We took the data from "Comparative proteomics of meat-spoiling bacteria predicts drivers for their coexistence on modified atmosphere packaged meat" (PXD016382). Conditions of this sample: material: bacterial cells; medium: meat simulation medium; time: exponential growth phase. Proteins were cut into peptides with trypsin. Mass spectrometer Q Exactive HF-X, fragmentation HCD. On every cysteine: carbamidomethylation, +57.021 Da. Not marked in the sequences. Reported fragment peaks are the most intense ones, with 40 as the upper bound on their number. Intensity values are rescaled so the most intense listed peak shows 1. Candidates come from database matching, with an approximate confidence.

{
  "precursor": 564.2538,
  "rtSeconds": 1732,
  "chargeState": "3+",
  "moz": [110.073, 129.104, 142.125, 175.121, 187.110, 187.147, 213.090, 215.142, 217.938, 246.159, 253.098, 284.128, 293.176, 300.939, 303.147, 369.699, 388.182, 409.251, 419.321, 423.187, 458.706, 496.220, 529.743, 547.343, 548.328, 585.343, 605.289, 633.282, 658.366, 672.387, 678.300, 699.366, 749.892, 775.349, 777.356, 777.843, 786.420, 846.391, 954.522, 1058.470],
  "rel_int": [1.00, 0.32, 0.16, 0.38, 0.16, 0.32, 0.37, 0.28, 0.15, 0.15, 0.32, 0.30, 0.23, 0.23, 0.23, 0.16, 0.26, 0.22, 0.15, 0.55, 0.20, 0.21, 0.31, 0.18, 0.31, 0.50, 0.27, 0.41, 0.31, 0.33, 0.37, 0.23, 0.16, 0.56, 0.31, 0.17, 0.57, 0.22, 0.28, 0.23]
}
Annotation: 175.121: y1, 678.300: y5, 775.349: y6, 388.182: y6 2+, 846.391: y7, 1058.470: y9, 529.743: y9 2+, 777.356: y14 2+, 253.098: b2, 496.220: b5, 633.282: b6, 423.187: b8 2+, 458.706: b9 2+, 605.289: a6, 284.128: internal PDA, 110.073: imm. H
Best hit: HDVGSHPDAPN(+0.98)LCDR, probability 90%
Mods: deamidation on N11
Molecular formula: C68H103N23O26S
Precursor error: +13.6 ppm
Matched intensity: 49%
Bonds covered: 8 of 14
Protein: Isoleucine--tRNA ligase (ileS, A0A7Z8CYC5)
Location: 895-909
Species: Carnobacterium divergens
Measured neutral mass: 1689.740 Da